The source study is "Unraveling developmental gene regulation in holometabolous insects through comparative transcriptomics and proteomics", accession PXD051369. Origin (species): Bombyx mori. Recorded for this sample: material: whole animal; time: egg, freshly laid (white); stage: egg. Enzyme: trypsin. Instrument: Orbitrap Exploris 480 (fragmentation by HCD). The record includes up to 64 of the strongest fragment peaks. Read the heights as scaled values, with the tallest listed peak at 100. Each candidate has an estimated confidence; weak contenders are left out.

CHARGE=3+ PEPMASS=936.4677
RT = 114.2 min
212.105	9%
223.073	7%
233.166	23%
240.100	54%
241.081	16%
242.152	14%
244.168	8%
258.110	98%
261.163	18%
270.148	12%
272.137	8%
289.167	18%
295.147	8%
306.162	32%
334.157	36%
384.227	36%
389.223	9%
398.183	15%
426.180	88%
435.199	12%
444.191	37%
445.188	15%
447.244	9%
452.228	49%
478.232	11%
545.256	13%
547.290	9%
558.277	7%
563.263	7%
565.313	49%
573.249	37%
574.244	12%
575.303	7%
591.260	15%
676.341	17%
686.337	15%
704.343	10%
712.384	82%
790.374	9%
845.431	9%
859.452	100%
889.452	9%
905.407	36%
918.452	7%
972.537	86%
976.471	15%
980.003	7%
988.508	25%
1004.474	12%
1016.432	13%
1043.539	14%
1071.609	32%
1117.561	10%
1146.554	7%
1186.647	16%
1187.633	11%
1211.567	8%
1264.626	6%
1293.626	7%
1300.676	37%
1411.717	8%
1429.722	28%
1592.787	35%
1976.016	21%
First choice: EQWFLQPTK[Carbamidomethyl]YENDVLFFIYNR 90%
Mods: carbamidomethylation on K9
Bond coverage: 17 of 20
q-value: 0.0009
Observed mass: 2806.381 Da
Peaks accounted for:
859.452: y6
258.110: b2
426.180: b3-H2O
972.537: y7
712.384: y5
240.100: b2-H2O
452.228: y3
565.313: y4
444.191: b3
573.249: b4-H2O
1300.676: y10
384.227: int(PTK[Carbamidomethyl])
334.157: int(WF)
1592.787: y12
1071.609: y8
306.162: int(WF-CO)
1429.722: y11
988.508: y15^2
233.166: int(FL-CO)
1976.016: y15
261.163: int(FL)
289.167: y2
241.081: b2-NH3
1186.647: y9
686.337: b5-H2O
591.260: b4
242.152: int(LQ)
1043.539: y16-H2O^2
435.199: y3-NH3
478.232: int(K[Carbamidomethyl]YE)
704.343: b5
547.290: int(PTK[Carbamidomethyl]Y)
889.452: y13^2
447.244: int(WFL)
790.374: int(PTK[Carbamidomethyl]YEN)
389.223: int(FLQ)
295.147: int(FF)
272.137: y2-NH3
1411.717: y11-H2O
575.303: int(QWFL)
563.263: a4
980.003: y15-NH3^2